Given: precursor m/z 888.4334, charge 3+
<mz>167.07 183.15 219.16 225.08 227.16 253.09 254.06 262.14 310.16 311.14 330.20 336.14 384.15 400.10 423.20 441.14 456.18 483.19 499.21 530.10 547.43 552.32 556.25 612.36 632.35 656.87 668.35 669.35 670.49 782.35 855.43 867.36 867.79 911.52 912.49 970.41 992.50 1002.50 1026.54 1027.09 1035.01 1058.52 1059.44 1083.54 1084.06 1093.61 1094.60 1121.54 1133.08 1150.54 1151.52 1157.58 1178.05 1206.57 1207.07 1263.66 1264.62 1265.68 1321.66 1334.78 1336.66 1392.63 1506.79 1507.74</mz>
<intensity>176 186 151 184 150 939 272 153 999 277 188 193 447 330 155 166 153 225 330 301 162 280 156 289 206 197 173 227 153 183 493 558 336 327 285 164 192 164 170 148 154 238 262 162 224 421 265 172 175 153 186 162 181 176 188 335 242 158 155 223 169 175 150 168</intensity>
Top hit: DHM[+15.9949]VLLE[+57.0215]FVTAAGITHGMDELYK
Match confidence: fair
Other contenders: n/a
Observed mass: 2662.278 Da
Identified fragments:
a(2)+	225.08
b(2)+	253.09
y(2)+	310.16
b(3)+	400.10
y(3)+	423.20
b(7)++	456.18
b(4)+	499.21
b(8)++ or y(15)-H2O+++	530.10
y(9)++	547.43
y(4)+	552.32
b(5)+	612.36
y(11)++	632.35
y(7)+	855.43
b(7)+	911.52
y(17)++	970.41
y(8)+	992.50
y(18)++	1026.54
b(8)+	1058.52
y(19)++	1083.54
y(9)+	1093.61
y(9)+ iso1	1094.60
y(20)++	1133.08
b(9)+	1157.58
b(21)++	1178.05
y(10)+	1206.57
y(11)+	1263.66
y(11)+ iso1	1264.62
y(12)+	1334.78
y(14)+	1506.79
y(14)+ iso1	1507.74

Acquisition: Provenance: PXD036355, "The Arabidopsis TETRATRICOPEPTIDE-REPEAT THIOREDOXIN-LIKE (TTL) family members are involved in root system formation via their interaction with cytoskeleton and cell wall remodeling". Organism: Arabidopsis thaliana. Experimental condition: material: seedlings (2-week-old); extract: anti-GFP immunoprecipitate. For digestion, trypsin was used. Recorded on Orbitrap Fusion. Fragments were measured at unit resolution, so match them within 0.5 m/z.